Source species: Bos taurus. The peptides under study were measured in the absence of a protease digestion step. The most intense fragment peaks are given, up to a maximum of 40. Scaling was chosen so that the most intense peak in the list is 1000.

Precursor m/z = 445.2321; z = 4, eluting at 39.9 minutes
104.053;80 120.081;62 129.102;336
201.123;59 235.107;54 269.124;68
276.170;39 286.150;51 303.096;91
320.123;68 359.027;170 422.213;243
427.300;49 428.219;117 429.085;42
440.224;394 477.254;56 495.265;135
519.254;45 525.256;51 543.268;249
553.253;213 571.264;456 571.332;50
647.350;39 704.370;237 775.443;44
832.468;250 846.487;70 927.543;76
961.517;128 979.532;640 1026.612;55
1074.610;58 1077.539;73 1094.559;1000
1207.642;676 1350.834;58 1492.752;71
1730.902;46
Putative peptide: ERPGMLDFKGKAKWD (secure)
Modifications: none
Molecular formula: C80H124N22O22S
Calculated monoisotopic mass: 1776.8981 Da
Precursor error: +0.7 ppm
Share of listed intensity explained: 76%
Bond coverage: 10 of 14
Measured neutral mass: 1776.899 Da
Residues whose order the peaks leave open: E1-R2, P3-G4, A12-K13, W14-D15
Labelled peaks:
  1094.559 y_9
  1207.642 y_10
  979.532 y_8
  571.264 b_5
  440.224 b_4
  832.468 y_7
  543.268 a_5
  422.213 b_4-H2O
  704.370 y_6
  553.253 b_5-H2O
  961.517 y_8-H2O
  104.053 immonium M
  1077.539 y_9-NH3
  1492.752 y_13
  269.124 b_2-NH3
  320.123 y_2
  120.081 immonium F
  286.150 b_2
  519.254 y_4
  647.350 y_5
  276.170 int. FK